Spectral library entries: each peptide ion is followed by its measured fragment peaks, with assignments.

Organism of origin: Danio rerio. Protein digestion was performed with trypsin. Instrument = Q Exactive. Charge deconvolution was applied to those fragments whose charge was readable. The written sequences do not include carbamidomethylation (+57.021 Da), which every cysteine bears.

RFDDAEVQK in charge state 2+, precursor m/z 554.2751
101.071 = 14 [immonium Q],
101.108 = 2 [immonium K],
102.055 = 5 [immonium E],
110.071 = 7,
112.087 = 1 [immonium R-NH3],
117.102 = 1,
127.087 = 3,
129.066 = 2,
129.102 = 33 [y1-H2O],
130.086 = 15 [y1-NH3],
136.075 = 2,
147.113 = 23 [y1],
157.096 = 3,
171.077 = 1,
173.128 = 2,
175.119 = 1,
177.980 = 1,
187.109 = 1,
201.123 = 3,
213.122 = 1,
215.138 = 2,
222.123 = 2,
228.134 = 5 [internal-VQ],
231.449 = 1,
239.150 = 4,
240.134 = 9,
257.160 = 8 [y2-H2O],
258.144 = 28 [y2-NH3],
266.121 = 2,
275.171 = 8 [y2],
276.942 = 1,
304.174 = 1 [b2],
339.202 = 1,
343.158 = 1,
374.238 = 4 [y3],
419.202 = 5 [b3],
425.023 = 1,
522.771 = 1,
534.230 = 20 [b4],
545.267 = 2 [p-H2O^2],
574.318 = 3 [y5],
605.266 = 8 [b5],
667.338 = 1,
706.311 = 7 [a6],
734.309 = 75 [b6],
750.344 = 3,
764.403 = 9,
805.382 = 16 [a7],
821.420 = 4,
833.376 = 36 [b7],
900.604 = 1,
933.437 = 3 [y8-H2O],
934.431 = 4,
961.441 = 9 [b8],
962.431 = 8,
1090.513 = 18,
1107.541 = 100 [p]
Confidence: 99%

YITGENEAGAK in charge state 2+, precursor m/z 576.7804
101.071 = 2 [internal-AG-CO],
102.055 = 2 [immonium E],
110.071 = 3,
119.049 = 2,
129.066 = 2 [internal-AG],
129.102 = 8 [y1-H2O],
130.086 = 4 [y1-NH3],
131.081 = 1 [internal-TG-CO],
136.076 = 100 [immonium Y],
141.065 = 1 [internal-TG-H2O],
147.112 = 6 [y1],
159.076 = 4 [internal-TG],
169.133 = 1,
175.118 = 1,
187.144 = 2 [internal-IT-CO],
197.128 = 1 [internal-IT-H2O],
199.108 = 1,
200.139 = 1 [y2-H2O],
201.124 = 1 [y2-NH3],
204.136 = 1,
215.139 = 2 [internal-IT],
218.149 = 2 [y2],
235.144 = 6,
244.092 = 4 [internal-EN],
249.160 = 92 [a2],
272.171 = 7,
275.171 = 7 [y3],
277.154 = 19 [b2],
288.120 = 1 [internal-TGE],
315.130 = 2 [internal-NEA],
346.208 = 11 [y4],
429.704 = 1 [y9-H2O^2],
438.707 = 2 [y9^2],
457.243 = 1 [y5-H2O],
475.250 = 2 [y5],
496.165 = 1,
498.267 = 6,
513.342 = 2,
584.231 = 1,
589.294 = 9 [y6],
641.249 = 1,
713.277 = 2,
718.331 = 4 [y7],
730.299 = 2,
775.355 = 22 [y8],
824.386 = 2,
825.390 = 3,
832.389 = 1,
858.389 = 4 [y9-H2O],
859.380 = 3 [y9-NH3],
876.404 = 92 [y9],
886.381 = 2,
888.385 = 1,
889.375 = 2,
971.475 = 2 [y10-H2O],
989.476 = 4,
1134.541 = 4
Confidence: 99%